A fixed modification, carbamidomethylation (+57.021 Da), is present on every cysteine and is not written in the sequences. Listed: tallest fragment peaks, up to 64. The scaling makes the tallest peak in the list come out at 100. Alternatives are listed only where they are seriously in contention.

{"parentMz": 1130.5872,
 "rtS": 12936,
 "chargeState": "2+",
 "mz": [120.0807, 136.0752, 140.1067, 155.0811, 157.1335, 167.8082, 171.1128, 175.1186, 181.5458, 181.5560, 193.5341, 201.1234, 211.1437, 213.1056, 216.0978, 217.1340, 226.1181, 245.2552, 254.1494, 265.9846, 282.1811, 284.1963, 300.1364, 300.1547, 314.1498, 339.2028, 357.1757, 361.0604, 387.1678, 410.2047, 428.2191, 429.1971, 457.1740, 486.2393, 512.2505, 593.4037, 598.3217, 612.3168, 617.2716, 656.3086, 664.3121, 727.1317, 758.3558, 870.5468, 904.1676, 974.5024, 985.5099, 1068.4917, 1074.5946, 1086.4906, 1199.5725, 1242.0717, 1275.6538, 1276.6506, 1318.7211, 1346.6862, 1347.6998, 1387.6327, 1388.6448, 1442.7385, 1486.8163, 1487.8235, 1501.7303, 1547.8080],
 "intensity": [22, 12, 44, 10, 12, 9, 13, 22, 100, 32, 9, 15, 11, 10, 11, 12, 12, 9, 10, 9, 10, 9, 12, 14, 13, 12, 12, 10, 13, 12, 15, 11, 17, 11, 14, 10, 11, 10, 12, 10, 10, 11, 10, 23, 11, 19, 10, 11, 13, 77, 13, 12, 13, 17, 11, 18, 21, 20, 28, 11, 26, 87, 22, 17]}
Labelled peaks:
- y1 +R, 175.12
- y7, 974.50
- y10 +MAV, 1275.65
- y11 +A, 1346.69
- b4, 429.20
- b10, 985.51
- y12-NH3, 1442.74
- a2, 157.13
- y10 13C, 1276.65
- y11 13C, 1347.70
Putative peptide: ALEDITASIAMAVIQQK(+56.03)MDR (long shot)
Observed mass: 2259.160 Da

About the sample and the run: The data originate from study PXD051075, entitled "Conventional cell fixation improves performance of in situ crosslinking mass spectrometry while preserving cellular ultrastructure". The study's record names Escherichia coli and Homo sapiens. Experimental condition: strain: A549; material: cells; treatment: 4% formaldehyde fixation; dose: 1 mM labeling reagent; time: 30 min labeling; medium: Ham's F-12K with 10% FBS. Cleavage enzyme: trypsin. Data were collected with HCD fragmentation on Orbitrap Eclipse.